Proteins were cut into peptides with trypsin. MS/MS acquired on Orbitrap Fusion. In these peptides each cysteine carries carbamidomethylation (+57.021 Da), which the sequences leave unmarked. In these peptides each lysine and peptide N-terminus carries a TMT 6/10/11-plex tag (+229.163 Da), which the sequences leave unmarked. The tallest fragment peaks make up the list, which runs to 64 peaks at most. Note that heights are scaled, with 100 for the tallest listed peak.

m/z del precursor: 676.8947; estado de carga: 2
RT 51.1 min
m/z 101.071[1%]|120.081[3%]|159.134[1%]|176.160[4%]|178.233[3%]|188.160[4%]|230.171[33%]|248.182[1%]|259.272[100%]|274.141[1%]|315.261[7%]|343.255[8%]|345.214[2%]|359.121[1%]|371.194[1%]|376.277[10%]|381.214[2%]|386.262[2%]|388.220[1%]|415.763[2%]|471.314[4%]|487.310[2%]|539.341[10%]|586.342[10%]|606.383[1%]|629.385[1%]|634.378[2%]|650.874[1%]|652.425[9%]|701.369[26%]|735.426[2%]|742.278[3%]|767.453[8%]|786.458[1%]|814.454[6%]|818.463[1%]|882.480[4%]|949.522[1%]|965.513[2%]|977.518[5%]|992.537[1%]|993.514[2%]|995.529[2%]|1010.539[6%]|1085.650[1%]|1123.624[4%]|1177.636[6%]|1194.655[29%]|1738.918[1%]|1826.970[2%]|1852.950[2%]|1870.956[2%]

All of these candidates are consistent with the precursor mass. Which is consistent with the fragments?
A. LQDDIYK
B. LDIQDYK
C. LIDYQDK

Answer: A (LQDDIYK).

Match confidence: 99%
Assigned peaks: immonium Q at 101.071 | cleaved tag at 230.171 | a1 at 315.261 | b1 at 343.255 | internal QDD at 359.121 | y1 at 376.277 | b2 at 471.314 | y2 at 539.341 | b3 at 586.342 | y3 at 652.425 | b4 at 701.369 | y4 at 767.453 | a5 at 786.458 | b5 at 814.454 | y5 at 882.480 | a6 at 949.522 | b6 at 977.518 | y6-H2O at 992.537 | y6-NH3 at 993.514 | y6 at 1010.539